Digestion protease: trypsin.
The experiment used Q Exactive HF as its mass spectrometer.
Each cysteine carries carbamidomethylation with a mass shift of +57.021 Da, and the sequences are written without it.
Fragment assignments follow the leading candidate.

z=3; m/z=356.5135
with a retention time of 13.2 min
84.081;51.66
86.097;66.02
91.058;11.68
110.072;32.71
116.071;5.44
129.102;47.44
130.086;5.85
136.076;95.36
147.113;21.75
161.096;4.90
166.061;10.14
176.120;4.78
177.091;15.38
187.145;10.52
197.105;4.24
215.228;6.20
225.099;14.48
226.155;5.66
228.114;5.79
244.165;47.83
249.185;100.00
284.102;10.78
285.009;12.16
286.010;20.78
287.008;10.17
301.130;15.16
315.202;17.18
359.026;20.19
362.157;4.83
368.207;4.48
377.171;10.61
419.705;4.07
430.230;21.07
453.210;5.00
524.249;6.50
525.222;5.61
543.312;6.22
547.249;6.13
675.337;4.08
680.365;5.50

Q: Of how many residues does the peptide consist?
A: 9 residues in total.

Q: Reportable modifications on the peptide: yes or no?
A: No, nothing to report.

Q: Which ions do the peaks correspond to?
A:
m/z 147.113: y1 +K
m/z 244.165: y2 +P
m/z 315.202: y3 +A
m/z 430.230: y4 +D
m/z 543.312: y5 +I
m/z 680.365: y6 +H
m/z 301.130: b2 +YH
m/z 525.222: b4 +SH
m/z 377.171: b6(2+) +ID
m/z 129.102: y1-H2O
m/z 130.086: y1-NH3
m/z 226.155: y2-H2O
m/z 197.105: internal HS-CO
m/z 225.099: internal HS
m/z 362.157: internal HSH
m/z 453.210: internal SHID
m/z 84.081: immonium K-NH3
m/z 86.097: immonium L/I
m/z 110.072: immonium H
m/z 136.076: immonium Y

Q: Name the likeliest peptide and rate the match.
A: {"YHSHIDAPK": "99%"}

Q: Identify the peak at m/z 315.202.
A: The peak at m/z 315.202 is y3: the last 3 residues (APK), charge 1+.

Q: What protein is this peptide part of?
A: Ceruloplasmin (CP, P00450), residues 179 to 187; the same sequence is also encoded elsewhere (other genes: 1).

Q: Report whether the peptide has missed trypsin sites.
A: None were missed.

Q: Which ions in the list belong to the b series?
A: b2, b4 and b6.